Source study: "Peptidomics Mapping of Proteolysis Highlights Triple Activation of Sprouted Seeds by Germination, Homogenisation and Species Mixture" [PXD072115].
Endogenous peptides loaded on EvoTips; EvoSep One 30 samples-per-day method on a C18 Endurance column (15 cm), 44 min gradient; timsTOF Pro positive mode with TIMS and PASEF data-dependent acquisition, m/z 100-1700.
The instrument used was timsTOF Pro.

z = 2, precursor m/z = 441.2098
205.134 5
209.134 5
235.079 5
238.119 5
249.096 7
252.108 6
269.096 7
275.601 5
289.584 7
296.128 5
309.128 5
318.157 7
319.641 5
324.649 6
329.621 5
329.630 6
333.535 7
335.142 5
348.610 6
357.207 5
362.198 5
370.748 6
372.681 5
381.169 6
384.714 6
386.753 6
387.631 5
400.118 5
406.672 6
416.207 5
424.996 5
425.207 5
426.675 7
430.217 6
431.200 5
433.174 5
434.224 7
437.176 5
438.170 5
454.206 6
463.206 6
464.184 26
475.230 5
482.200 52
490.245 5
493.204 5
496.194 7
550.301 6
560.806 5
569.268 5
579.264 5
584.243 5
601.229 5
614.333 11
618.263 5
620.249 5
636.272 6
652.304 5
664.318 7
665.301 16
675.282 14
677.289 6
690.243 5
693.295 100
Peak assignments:
252.108  b2
482.200  b4
636.272  b6
693.295  b7
235.079  b2-NH3
335.142  b3-H2O
464.184  b4-H2O
618.263  b6-H2O
675.282  b7-H2O
454.206  a4
665.301  a7
Ranked matches:
#1 NHTEPGGLG (firm, 99%)
Modified residues: none; Chemical formula: C36H56N12O14; Error: +1.3 ppm; Bond coverage: 4 of 8; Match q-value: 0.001; Species: Cicer arietinum; Observed mass: 880.405 Da; Termini: one end was not made by the enzyme; Stretches of unproven order: N1-H2, T3-E4, P5-G6, L8-G9